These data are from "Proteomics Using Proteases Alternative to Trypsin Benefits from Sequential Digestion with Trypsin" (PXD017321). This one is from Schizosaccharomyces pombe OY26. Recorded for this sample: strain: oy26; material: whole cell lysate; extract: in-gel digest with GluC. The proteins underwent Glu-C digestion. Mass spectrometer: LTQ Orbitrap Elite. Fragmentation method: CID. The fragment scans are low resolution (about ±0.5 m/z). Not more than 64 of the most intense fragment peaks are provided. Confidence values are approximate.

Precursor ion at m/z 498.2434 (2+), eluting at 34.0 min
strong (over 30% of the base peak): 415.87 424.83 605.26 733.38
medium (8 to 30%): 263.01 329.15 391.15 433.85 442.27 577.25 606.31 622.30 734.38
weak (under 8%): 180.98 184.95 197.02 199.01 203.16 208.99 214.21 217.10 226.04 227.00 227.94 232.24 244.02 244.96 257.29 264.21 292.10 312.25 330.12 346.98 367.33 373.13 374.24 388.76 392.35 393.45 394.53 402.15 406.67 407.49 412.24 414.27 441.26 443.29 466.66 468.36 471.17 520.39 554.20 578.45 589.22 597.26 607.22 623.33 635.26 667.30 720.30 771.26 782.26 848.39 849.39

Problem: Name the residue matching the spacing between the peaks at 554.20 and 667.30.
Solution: Measured gap 113.10 versus residue mass 113.08: a match to leucine or isoleucine (L/I).

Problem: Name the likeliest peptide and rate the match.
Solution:
  GRDIYKDE (confidence 99%)

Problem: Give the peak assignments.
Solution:
263.01: y2+
391.15: y3+
554.20: y4+
667.30: y5+
782.26: y6+
214.21: b2+
329.15: b3+
442.27: b4+
605.26: b5+
733.38: b6+
848.39: b7+
424.83: b7++
244.96: y2-H2O+
197.02: b2-NH3+
415.87: b7-H2O++
414.27: a4+
577.25: a5+
392.35: y3+ isotope
443.29: b4+ isotope
606.31: b5+ isotope
734.38: b6+ isotope

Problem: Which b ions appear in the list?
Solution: b2, b3, b4, b5, b6 and b7.

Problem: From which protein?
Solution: Large ribosomal subunit protein uL6A (rpl901, Q10232), residues 2 to 9; the same sequence is also encoded elsewhere (other genes: 1).